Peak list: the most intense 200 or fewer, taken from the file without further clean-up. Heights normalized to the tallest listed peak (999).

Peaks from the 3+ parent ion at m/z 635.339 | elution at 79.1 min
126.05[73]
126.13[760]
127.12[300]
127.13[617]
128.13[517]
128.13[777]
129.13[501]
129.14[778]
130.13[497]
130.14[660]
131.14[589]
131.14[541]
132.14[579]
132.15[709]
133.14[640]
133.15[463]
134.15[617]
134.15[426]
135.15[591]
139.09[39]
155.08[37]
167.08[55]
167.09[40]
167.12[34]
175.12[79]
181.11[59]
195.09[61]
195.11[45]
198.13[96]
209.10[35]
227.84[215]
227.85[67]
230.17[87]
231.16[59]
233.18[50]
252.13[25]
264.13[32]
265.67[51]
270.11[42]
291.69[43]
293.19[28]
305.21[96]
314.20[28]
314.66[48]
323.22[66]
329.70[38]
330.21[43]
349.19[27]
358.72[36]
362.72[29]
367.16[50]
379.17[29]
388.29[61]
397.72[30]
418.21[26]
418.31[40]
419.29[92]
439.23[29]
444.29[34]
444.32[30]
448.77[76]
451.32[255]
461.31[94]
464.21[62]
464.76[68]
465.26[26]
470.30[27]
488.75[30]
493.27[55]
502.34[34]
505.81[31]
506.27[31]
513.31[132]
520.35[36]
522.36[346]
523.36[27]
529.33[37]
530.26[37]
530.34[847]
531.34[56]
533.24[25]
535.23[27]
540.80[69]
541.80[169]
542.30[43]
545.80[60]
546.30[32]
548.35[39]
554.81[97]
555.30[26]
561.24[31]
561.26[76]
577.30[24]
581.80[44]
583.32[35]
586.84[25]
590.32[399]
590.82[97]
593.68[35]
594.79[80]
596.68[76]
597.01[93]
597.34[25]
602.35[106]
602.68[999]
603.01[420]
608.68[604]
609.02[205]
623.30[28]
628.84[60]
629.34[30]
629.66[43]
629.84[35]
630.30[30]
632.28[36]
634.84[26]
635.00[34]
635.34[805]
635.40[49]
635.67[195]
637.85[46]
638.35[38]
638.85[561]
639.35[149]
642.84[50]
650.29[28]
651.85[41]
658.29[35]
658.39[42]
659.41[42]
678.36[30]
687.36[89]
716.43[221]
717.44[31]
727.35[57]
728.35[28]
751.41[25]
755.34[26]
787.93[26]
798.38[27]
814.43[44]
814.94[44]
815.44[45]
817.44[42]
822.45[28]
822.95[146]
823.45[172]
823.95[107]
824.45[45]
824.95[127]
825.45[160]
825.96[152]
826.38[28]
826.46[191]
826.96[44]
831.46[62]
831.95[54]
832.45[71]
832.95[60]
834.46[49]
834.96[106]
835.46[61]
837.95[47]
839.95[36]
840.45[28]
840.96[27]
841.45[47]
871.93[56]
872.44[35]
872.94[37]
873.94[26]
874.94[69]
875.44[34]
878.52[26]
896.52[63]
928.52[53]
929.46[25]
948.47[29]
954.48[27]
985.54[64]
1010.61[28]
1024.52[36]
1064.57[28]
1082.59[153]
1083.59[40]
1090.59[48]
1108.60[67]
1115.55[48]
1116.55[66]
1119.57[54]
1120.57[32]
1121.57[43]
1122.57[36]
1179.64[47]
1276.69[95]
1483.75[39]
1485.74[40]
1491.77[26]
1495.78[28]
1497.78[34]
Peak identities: 126.13 [reporter]; 127.12 [reporter]; 127.13 [reporter]; 128.13 [reporter]; 128.13 [reporter]; 129.13 [reporter]; 129.14 [reporter]; 130.13 [reporter]; 130.14 [reporter]; 131.14 [reporter]; 131.14 [reporter]; 132.14 [reporter]; 132.15 [reporter]; 133.14 [reporter]; 133.15 [reporter]; 134.15 [reporter]; 134.15 [reporter]; 135.15 [reporter]; 155.08 [int PG]; 167.09 [int GH-CO]; 167.12 [int PP-CO]; 181.11 [int HA-CO]; 195.09 [int GH]; 195.11 [int PP]; 209.10 [int HA]; 231.16 [b1 2+]; 252.13 [int PPG]; 265.67 [b2-H3PO4 2+]; 270.11 [int GPD]; 305.21 [intact tag]; 314.20 [b3-H3PO4 2+]; 314.66 [b2 2+]; 330.21 [y3 2+]; 349.19 [int PPPG]; 358.72 [y4 2+]; 362.72 [b4-H3PO4 2+]; 367.16 [int PGPD]; 451.32 [y1]; 461.31 [b1]; 464.21 [int PPGPD]; 464.76 [y6 2+]; 465.26 [y6 2+ M+1]; 488.75 [b6 2+]; 493.27 [y7 2+]; 522.36 [y2]; 523.36 [y2 M+1]; 530.34 [b2-H3PO4]; 531.34 [b2-H3PO4 M+1]; 541.80 [y8 2+]; 542.30 [y8 2+ M+1]; 545.80 [b8-H3PO4 2+]; 546.30 [b8-H3PO4 2+ M+1]; 561.24 [int PGPDGH]; 561.26 [int PPPGPD]; 590.32 [y9 2+]; 590.82 [y9 2+ M+1]; 594.79 [b8 2+]; 602.68 [prec-H3PO4 3+]; 603.01 [prec-H3PO4 3+ M+1]; 623.30 [b9 2+]; 629.34 [prec-H2O 3+]; 629.66 [prec-NH3 3+]; 635.34 [prec 3+]; 635.67 [prec 3+ M+1]; 638.85 [y10 2+]; 639.35 [y10 2+ M+1]; 642.84 [b10-H3PO4 2+]; 659.41 [y3]; 678.36 [b11-H3PO4 2+]; 716.43 [y4]; 717.44 [y4 M+1]; 727.35 [b11 2+]; 814.43 [y5-NH3]; 815.44 [y5-NH3 M+1]; 831.46 [y5]; 878.52 [b6-H3PO4]; 928.52 [y6]; 985.54 [y7]; 1064.57 [y8-H2O]; 1082.59 [y8]; 1083.59 [y8 M+1]; 1090.59 [b8-H3PO4]; 1179.64 [y9]; 1276.69 [y10]
Best candidate: (+304.21)-RS(+79.97)PPPGPDGHAK(+304.21)
Certainty: 99%
Other contenders: nothing close
Modifications: a TMTpro tag on the N-terminus, phosphorylation on S2 and a TMTpro tag on K12; Molecular formula: C68[13C]14H133N20[15N]4O25P; Share of listed intensity explained: 73%; Backbone bonds with an ion: 11 of 11; Protein's organism: Homo sapiens; Residues whose order the peaks leave open: none

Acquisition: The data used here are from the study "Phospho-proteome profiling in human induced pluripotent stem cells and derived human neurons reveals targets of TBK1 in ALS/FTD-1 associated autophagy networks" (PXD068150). The sample is from Homo sapiens. Sample conditions: method: TMTpro 18-plex, Orbitrap HCD MS2. Enzyme used for proteolysis: trypsin. Fragmentation | HCD.